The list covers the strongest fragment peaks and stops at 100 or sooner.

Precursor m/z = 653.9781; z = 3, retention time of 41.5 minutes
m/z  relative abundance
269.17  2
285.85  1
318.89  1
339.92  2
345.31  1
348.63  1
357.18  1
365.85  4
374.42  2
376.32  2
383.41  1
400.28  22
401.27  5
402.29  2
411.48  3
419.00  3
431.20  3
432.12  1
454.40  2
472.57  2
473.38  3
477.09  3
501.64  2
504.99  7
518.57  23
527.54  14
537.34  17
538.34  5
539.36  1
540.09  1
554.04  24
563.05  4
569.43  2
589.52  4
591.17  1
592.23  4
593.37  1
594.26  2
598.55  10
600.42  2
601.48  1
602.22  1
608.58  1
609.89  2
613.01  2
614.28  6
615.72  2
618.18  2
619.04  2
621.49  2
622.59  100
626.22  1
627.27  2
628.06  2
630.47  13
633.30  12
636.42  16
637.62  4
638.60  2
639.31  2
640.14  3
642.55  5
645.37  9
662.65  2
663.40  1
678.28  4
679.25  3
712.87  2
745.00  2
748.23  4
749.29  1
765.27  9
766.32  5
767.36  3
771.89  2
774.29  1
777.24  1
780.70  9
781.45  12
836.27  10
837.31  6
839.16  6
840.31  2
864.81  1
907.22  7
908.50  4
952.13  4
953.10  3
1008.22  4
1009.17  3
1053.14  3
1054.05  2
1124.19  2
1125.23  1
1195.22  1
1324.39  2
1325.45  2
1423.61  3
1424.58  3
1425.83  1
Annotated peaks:
mz,ion
400.28,y4
537.34,y5 +H
269.17,y5(2+)
636.42,y6 +V
765.27,y7 +E
836.27,y8 +A
907.22,y9 +A
454.40,y9(2+)
592.23,b3 +(tmt)-DSC(cam)
839.16,b5 +SC(cam)
952.13,b6 +L
598.55,b9(2+) +TAA
1324.39,b10 +E
1423.61,b11 +V
780.70,b12(2+) +H
618.18,y6-H2O
748.23,y7-NH3
554.04,b8-H2O(2+) or b8-NH3(2+)
401.27,y4+i
538.34,y5+i
593.37,b3+i
637.62,y6+i
749.29,y7-NH3+i
766.32,y7+i
837.31,y8+i
840.31,b5+i
953.10,b6+i
1325.45,b10+i
1424.58,b11+i
Match: (tmt)-DSC(cam)SC(cam)LTAAEVHPAGR
Confidence in the match: near certain
PTMs: a TMT 6/10/11-plex tag on the N-terminus, carbamidomethylation on C3 and carbamidomethylation on C5 | Calculated monoisotopic mass: 1958.9141 Da | Backbone bonds with an ion: 9 of 15 | Measured neutral mass: 1958.912 Da | Residues whose order the peaks leave open: D1-C3, S4-C5, P13-R16

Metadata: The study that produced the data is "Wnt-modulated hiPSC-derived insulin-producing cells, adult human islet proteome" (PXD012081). Sample organism: Homo sapiens. Experimental condition: run type: fraction series; material: hiPSC-derived pancreatic endocrine cells and adult pancreatic islets (mixed in TMT pool); extract: basic pH reversed-phase peptide fraction. Peptides were produced with trypsin as the protease. Acquisition: CID on Orbitrap Fusion. Fragment m/z values are accurate only to about 0.5.